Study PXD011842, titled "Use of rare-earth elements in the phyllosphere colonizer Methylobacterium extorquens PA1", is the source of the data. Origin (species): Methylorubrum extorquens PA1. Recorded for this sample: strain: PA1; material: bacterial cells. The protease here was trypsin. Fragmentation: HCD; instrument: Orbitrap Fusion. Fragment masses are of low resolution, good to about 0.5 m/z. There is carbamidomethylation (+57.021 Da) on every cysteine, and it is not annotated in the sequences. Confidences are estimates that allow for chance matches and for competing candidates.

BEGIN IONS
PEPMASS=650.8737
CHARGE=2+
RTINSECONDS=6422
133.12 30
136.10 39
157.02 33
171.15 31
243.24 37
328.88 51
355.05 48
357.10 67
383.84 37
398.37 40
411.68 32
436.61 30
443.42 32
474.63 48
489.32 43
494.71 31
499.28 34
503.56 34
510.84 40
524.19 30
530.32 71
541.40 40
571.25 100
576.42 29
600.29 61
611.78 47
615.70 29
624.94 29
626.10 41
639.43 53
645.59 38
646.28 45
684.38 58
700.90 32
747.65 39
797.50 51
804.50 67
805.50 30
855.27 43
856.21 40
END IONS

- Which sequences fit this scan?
  [Carbamyl]-ILQVGFGPLSAR
Reliability: 85%
Close rivals: something else (15%)

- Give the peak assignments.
  y8 804.50; y6 600.29; b3 398.37; y7 747.65; b1 157.02; y8+i 805.50